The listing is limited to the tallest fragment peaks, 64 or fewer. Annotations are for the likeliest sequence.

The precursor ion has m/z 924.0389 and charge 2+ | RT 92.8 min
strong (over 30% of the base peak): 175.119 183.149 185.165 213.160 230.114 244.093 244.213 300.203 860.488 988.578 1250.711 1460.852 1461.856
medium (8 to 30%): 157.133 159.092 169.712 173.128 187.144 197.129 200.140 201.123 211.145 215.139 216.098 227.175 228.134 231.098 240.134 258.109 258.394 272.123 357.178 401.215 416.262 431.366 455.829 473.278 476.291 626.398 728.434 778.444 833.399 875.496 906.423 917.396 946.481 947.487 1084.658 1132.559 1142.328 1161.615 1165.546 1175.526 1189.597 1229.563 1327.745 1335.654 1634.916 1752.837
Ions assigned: {"y1+": 175.12, "a2+": 185.17, "b2+": 213.16, "internal-SSP": 272.12, "y3+": 401.22, "internal-PLYV": 473.28, "y6+": 728.43, "y7+": 875.50, "y8+": 988.58, "y10+": 1250.71, "y12+": 1460.85, "y12+ M+1": 1461.86, "y14+": 1634.92}
Leading candidate: LVSSPLYVLFLTLPER
Reliability: 99%
Molecular formula: C89H143N19O23 | Intensity explained: 27% | Bonds covered: 8 of 15 | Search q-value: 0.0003 | Protein: Eukaryotic translation initiation factor 2 alpha subunit, putative (EHI_005100, C4M0A4) | Residues: 226-241 | Protein's organism: Entamoeba histolytica

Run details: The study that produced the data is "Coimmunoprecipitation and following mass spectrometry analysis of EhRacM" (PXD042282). The sample derives from Entamoeba histolytica HM-1:IMSS. DSP crosslinking, anti-HA agarose immunoprecipitation, HA-peptide elution; SP3 cleanup, reduction/alkylation, on-bead trypsin digestion; nanoLC C18 reverse-phase, Orbitrap Fusion Lumos DDA with HCD; Mascot/Scaffold search. Sample details: strain: HM-1:IMSS; material: trophozoites; genotype: empty vector (pEhEx-HA mock); treatment: DSP crosslinking; medium: BIS medium; extract: anti-HA co-immunoprecipitation eluate. Enzyme: trypsin. Data acquired on Orbitrap Fusion Lumos.